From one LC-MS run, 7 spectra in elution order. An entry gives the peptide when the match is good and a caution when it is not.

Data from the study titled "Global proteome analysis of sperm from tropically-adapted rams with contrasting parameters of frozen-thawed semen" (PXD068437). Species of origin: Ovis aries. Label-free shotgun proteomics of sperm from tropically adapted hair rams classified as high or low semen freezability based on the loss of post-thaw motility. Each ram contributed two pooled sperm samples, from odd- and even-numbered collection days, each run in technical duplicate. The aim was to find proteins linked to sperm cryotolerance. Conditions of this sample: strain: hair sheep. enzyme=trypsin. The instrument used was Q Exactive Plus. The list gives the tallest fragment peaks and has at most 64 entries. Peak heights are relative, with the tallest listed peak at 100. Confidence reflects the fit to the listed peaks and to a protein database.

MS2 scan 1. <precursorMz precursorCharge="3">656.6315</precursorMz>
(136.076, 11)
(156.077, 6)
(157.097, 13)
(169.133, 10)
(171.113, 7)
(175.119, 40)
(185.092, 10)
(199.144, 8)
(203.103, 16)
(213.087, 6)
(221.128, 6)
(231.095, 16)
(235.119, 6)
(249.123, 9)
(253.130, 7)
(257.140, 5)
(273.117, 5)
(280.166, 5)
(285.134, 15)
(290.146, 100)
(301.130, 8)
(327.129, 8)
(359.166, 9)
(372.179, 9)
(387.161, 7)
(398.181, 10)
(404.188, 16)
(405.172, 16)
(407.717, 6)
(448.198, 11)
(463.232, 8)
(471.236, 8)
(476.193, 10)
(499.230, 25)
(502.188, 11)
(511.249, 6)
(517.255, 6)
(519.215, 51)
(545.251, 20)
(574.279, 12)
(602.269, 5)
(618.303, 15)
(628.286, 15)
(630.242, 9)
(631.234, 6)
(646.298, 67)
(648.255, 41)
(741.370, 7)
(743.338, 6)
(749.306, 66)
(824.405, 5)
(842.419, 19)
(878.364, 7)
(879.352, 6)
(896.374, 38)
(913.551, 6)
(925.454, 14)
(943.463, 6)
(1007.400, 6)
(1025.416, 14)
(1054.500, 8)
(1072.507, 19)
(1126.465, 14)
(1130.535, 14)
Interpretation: TPYHFPVTEFTENN[Deamidated]DR
Probability correct: 85%
Alternatives: TPYHFPVTEFTEN[Deamidated]NDR (15%)
The doubt is over which residue is modified.
Matched intensity: 79%
Fragment matches (first sequence):
175.119,y1
290.146,y2
405.172,y3
519.215,y4
648.255,y5
749.306,y6
896.374,y7
1025.416,y8
1126.465,y9
499.230,b4
646.298,b5
372.179,b6++
842.419,b7
943.463,b8
1072.507,b9
273.117,y2-NH3
387.161,y3-H2O
502.188,y4-NH3
630.242,y5-H2O
631.234,y5-NH3
878.364,y7-H2O
879.352,y7-NH3
1007.400,y8-H2O
628.286,b5-H2O
824.405,b7-H2O
925.454,b8-H2O
463.232,b8-H2O++
1054.500,b9-H2O
171.113,a2
471.236,a4
618.303,a5
221.128,internal FT-CO
249.123,internal FT
257.140,internal HF-CO
285.134,internal HF
301.130,internal YH
398.181,internal PYH
448.198,internal YHF
545.251,internal PYHF
741.370,internal PYHFPV
136.076,imm. Y

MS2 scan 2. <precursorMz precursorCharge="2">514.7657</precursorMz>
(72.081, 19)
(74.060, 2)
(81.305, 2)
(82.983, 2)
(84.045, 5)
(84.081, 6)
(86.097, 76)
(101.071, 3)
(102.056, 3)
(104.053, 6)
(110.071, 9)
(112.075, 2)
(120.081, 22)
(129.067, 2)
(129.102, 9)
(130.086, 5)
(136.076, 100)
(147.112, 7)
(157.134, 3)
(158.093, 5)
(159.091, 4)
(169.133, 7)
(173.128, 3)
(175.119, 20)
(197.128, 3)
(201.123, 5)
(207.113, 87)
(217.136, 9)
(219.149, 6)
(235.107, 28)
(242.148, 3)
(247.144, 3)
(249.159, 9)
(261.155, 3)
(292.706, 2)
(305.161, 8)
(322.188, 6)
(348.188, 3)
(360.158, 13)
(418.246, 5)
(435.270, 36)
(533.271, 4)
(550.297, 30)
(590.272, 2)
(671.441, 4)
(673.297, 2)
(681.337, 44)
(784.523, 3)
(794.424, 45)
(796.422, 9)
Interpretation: AYLMDLFR
Probability correct: 99%
Matched intensity: 78%; Termini: one end was not made by the enzyme
Fragment matches:
175.119,y1
322.188,y2
435.270,y3
550.297,y4
681.337,y5
794.424,y6
235.107,b2
348.188,b3
158.093,y1-NH3
305.161,y2-NH3
418.246,y3-NH3
533.271,y4-NH3
207.113,a2
360.158,internal LMD
86.097,imm. L/I
104.053,imm. M
120.081,imm. F
136.076,imm. Y

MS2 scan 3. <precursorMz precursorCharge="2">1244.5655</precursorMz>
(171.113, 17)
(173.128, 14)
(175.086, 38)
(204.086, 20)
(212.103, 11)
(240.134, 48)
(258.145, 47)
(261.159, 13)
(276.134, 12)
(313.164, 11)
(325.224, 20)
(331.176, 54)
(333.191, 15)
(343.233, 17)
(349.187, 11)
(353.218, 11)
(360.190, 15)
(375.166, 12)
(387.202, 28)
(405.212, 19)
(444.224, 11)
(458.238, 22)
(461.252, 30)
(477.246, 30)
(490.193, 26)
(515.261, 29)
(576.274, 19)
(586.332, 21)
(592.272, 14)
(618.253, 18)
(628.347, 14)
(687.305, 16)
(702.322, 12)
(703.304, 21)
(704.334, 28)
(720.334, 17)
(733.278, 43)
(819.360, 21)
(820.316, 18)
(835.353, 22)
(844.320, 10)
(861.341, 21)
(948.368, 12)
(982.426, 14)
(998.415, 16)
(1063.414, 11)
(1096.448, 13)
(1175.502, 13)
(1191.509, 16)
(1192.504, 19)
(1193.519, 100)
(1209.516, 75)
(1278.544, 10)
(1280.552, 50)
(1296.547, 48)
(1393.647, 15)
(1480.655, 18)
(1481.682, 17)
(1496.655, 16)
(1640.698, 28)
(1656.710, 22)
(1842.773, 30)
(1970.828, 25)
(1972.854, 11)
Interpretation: unknown

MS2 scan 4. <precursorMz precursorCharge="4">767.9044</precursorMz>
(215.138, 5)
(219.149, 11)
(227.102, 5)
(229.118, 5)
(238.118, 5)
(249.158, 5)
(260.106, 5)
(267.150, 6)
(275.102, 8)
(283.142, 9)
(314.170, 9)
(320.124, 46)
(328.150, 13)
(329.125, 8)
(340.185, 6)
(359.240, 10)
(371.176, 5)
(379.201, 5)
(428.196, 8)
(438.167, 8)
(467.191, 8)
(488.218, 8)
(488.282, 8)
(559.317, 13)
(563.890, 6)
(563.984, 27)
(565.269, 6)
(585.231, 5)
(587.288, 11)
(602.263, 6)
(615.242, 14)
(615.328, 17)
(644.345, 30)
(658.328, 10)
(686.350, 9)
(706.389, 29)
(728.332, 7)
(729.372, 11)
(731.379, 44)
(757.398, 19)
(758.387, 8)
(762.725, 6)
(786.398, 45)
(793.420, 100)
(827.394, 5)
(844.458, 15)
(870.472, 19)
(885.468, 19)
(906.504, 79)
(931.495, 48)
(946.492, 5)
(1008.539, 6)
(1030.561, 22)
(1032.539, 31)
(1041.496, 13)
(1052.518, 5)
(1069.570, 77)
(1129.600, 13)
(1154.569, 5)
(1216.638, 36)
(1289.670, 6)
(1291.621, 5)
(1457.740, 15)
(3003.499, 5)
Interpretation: MGVEAVVALLQATPETPAC[Carbamidomethyl]VVSLSGNQAVR picked at isotope +1
Probability correct: 90%
Matched intensity: 28%
Fragment matches:
644.345,y6
731.379,y7
844.458,y8
931.495,y9
1030.561,y10
1289.670,y12
1457.740,y14
729.372,y14++
488.218,b5
587.288,b6
686.350,b7
757.398,b8
870.472,b9
314.170,y6-NH3++
328.150,internal TPE
329.125,internal PAC[Carbamidomethyl]
428.196,internal PAC[Carbamidomethyl]V

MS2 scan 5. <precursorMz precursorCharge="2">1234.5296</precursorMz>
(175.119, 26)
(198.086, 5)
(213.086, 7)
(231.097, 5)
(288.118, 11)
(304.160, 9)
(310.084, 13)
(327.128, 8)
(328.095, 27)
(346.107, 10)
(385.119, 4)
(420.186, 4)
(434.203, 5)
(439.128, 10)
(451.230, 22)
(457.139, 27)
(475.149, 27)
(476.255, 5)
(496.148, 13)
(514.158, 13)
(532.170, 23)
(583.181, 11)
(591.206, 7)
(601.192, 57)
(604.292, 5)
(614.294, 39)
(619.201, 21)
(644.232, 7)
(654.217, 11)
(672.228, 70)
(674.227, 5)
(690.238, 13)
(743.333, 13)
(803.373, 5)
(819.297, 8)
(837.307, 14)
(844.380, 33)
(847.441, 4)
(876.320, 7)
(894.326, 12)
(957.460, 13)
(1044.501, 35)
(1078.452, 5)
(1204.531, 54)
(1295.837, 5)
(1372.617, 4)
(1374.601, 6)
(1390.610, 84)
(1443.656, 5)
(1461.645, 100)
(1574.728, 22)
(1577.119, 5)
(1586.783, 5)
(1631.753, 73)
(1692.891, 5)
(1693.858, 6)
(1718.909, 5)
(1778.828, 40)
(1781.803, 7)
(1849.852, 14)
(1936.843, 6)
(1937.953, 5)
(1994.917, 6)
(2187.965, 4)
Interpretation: C[Pyro-carbamidomethyl]TTEGSAFGLAWC[Carbamidomethyl]SLTEYFER
Probability correct: 70%
Fragment matches:
175.119,y1
304.160,y2
451.230,y3
614.294,y4
743.333,y5
844.380,y6
957.460,y7
1044.501,y8
1204.531,y9
1390.610,y10
1461.645,y11
1574.728,y12
1631.753,y13
1778.828,y14
1849.852,y15
346.107,b3
475.149,b4
532.170,b5
619.201,b6
690.238,b7
837.307,b8
894.326,b9
1078.452,b11
434.203,y3-NH3
328.095,b3-H2O
457.139,b4-H2O
514.158,b5-H2O
601.192,b6-H2O
672.228,b7-H2O
819.297,b8-H2O
876.320,b9-H2O
591.206,a6
213.086,internal TE-H2O
231.097,internal TE
288.118,internal TEG

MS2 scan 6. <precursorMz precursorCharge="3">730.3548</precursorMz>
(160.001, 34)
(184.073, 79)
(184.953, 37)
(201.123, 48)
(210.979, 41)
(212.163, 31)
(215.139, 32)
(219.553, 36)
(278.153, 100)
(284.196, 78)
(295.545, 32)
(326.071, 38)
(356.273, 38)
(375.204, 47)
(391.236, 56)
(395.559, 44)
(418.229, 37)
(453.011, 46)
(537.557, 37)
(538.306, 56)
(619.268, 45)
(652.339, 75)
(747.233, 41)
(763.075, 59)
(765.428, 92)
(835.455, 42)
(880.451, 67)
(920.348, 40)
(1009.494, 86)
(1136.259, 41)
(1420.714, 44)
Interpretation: IGLLSSGDGSYEEDINFLMK picked at isotope +1
Probability correct: 90%
Matched intensity: 42%
Fragment matches:
278.153,y2
391.236,y3
538.306,y4
652.339,y5
765.428,y6
880.451,y7
1009.494,y8
284.196,b3
375.204,internal INF

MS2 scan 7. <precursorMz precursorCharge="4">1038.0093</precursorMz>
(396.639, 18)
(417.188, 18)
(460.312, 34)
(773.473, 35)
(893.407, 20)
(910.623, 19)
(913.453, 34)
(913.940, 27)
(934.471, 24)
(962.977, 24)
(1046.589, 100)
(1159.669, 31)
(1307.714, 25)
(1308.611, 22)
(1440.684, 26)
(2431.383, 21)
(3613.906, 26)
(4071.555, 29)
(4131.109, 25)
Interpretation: YPEQVVLVSGHLDSWDVGQGAMDDGGGAFISWEALSLIK picked at isotope +2
Probability correct: 60%
Fragment matches:
460.312,y4
773.473,y7
1046.589,y9
1159.669,y10
913.453,b16++
962.977,b17++